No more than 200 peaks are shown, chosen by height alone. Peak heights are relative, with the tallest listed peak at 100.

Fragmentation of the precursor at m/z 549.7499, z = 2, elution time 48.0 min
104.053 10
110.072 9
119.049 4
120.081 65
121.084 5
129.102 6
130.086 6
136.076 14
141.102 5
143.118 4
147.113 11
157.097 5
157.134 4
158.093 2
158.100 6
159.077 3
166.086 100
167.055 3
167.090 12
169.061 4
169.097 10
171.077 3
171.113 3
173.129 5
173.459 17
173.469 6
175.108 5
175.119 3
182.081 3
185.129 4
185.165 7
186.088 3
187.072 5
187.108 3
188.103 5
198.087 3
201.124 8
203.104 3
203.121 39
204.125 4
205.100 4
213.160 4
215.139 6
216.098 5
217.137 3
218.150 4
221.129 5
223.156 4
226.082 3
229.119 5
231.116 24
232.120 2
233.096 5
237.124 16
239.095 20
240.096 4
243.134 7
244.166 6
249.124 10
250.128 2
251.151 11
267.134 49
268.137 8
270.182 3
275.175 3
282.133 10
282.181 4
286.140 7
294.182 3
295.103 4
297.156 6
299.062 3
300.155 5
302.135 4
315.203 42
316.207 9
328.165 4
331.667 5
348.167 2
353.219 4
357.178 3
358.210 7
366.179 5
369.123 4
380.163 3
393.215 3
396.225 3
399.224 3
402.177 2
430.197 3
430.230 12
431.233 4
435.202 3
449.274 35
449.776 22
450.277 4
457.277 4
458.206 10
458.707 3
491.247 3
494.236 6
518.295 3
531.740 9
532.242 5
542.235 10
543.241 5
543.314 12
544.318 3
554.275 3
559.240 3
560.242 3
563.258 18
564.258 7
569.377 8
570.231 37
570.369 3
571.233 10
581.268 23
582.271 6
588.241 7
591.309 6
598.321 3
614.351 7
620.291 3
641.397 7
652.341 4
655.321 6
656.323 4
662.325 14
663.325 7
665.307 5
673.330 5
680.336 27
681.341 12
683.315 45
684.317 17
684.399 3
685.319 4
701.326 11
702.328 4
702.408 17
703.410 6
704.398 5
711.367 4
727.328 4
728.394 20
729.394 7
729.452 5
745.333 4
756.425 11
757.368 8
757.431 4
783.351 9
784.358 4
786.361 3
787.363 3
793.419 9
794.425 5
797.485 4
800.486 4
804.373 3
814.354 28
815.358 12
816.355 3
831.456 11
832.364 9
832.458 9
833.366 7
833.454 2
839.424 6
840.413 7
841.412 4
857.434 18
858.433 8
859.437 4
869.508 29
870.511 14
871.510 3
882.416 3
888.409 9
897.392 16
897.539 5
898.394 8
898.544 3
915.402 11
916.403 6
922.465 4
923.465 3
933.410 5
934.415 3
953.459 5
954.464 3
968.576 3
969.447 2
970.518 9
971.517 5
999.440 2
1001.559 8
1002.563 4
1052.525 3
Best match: EGTYHIMTF
Match confidence: 0.98
Theoretical neutral mass: 1097.4852 Da; Precursor error: +0.1 ppm; Cleavages seen: 6 of 8; Neutral mass: 1097.485 Da; Order taken from the database: T3-H5
Labelled peaks:
ion	m/z
y1	166.086
Imm-F	120.081
y2	267.134
b6-H2O	683.315
b5-H2O	570.231
b7-H2O	814.354
b6-H2O M+1	684.317
Imm-Y	136.076
y1 M+1	167.090
b7-H2O M+1	815.358
b6	701.326
b8-H2O	915.402
b5-H2O M+1	571.233
Imm-M	104.053
b8-H2O++	458.206
y2-H2O	249.124
Imm-H	110.072
b7	832.364
y2 M+1	268.137
b5	588.241
b7 M+1	833.366
b8-H2O M+1	916.403
b2	187.072
Imm-F M+1	121.084
a6	673.330
b8	933.410
b2-H2O	169.061
b6-H2O M+2	685.319
b6 M+1	702.328
a5	560.242
a2	159.077
b8 M+1	934.415
a7	804.373
b7-H2O M+2	816.355
y3-H2O	380.163
b8-H2O++ M+1	458.707
y8	969.447
y2-H2O M+1	250.128
internal TYH	402.177

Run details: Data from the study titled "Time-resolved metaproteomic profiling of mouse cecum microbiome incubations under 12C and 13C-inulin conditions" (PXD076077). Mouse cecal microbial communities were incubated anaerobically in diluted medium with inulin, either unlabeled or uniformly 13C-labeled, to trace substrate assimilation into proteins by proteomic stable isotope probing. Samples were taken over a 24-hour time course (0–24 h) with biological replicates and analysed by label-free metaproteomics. Proteins were subjected to digestion with trypsin. MS/MS on Orbitrap Fusion, fragmentation by HCD.